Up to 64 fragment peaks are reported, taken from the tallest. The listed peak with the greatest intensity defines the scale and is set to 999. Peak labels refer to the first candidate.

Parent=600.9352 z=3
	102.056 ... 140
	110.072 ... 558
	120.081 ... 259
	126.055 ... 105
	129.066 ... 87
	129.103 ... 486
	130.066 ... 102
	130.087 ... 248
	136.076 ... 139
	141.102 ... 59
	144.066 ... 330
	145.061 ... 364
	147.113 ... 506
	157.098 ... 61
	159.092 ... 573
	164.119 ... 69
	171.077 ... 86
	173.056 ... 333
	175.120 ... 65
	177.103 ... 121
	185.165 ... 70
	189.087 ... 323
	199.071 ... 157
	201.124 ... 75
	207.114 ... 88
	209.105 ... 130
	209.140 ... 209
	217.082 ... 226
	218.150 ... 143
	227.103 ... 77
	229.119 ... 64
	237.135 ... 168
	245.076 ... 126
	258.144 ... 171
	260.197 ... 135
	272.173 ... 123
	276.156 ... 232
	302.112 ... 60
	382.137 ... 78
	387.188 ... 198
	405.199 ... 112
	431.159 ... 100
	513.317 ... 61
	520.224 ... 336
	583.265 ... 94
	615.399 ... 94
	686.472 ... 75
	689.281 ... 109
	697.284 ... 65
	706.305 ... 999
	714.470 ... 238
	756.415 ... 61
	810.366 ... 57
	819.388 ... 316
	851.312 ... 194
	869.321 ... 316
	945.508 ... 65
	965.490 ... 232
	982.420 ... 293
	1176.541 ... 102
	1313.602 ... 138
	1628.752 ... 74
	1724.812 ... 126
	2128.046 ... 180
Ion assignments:
imm E 102.056
imm H 110.072
y1-H2O 129.103
y2-NH3^2 130.066
y1-NH3 130.087
a2 145.061
y1 147.113
imm W 159.092
b2 173.056
int. SE-CO 189.087
int. SE-H2O 199.071
int. EV-CO 201.124
int. VH-CO 209.140
int. SE 217.082
int. EV 229.119
int. VH 237.135
int. DE 245.076
y2-H2O 258.144
y2 276.156
int. WD 302.112
int. HDE 382.137
y3-H2O 387.188
y3 405.199
int. WDE 431.159
y4 520.224
y5-NH3 689.281
y5 706.305
y6 819.388
b8-H2O 851.312
b8 869.321
b9 982.420
y9 1176.541
y10 1313.602
y13 1628.752
Best hit: N(+0.98)GSEVHDEIIWDEEK
Chance of being right: 98%
Also possible: none
PTMs: deamidation on N1; Elemental formula: C77H113N19O31; Calculated monoisotopic mass: 1799.7850 Da; Precursor error: -0.7 ppm; Intensity explained: 71%; Bond coverage: 10 of 14; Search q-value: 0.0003; Measured neutral mass: 1799.784 Da; Residues the ladder does not order: N1-G2, S3-V5, D7-E8

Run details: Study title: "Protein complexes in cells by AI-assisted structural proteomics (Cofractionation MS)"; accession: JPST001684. The sample originates from Bacillus subtilis subsp. subtilis str. 168. Sample details: strain: 168. Digest: trypsin. Data were collected on Q Exactive.